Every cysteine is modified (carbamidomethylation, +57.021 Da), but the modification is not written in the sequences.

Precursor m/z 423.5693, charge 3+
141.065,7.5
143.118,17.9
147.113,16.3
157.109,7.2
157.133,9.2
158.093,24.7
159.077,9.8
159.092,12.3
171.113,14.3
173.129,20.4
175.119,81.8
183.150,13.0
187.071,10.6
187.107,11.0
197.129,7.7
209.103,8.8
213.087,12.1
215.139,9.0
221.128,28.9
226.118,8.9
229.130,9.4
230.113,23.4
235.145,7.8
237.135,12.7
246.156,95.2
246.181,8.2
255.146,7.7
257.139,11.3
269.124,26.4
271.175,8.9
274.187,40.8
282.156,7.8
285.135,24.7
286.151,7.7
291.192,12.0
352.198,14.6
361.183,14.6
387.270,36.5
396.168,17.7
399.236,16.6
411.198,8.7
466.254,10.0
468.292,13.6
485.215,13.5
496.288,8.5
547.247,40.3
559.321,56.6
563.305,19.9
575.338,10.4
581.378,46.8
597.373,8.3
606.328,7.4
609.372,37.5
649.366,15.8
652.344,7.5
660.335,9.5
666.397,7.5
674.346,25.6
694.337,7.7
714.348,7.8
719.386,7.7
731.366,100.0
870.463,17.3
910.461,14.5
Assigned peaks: y1 +R (175.119), y2 +A (246.156), y3 +D (361.183), y5 +GE (547.247), y6 +L (660.335), y8 +PI (870.463), b3 +IER (399.236), b4 +P (496.288), b5 +I (609.372), y1-H2O (157.109), y1-NH3 (158.093), y2-NH3 (229.130), a2 (215.139), a4 (468.292), a5 (581.378)
Plausible peptides:
  IERPILGEDAR - 0.99
Calculated monoisotopic mass: 1267.6884 Da | Bond coverage: 7 of 10 | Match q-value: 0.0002 | Protein: DNA-directed RNA polymerases I and III subunit RPAC1 (MMYC01_204583, A0A175W6X9) | Protein's organism: Madurella mycetomatis | Order not shown by the fragments: I1-R3, G7-E8

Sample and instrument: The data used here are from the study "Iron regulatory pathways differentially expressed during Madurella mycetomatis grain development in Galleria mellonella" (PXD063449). The sample originates from Madurella mycetomatis. Recorded for this sample: strain: MM55; material: mycelia; treatment: iron limitation; time: 7 days; medium: iron-deplete yeast nitrogen base with glucose and glutamine, pH 6.5; extract: SDS lysate, FASP tryptic digest. Digest: trypsin. For these measurements the instrument was Q Exactive and fragmentation was done by HCD.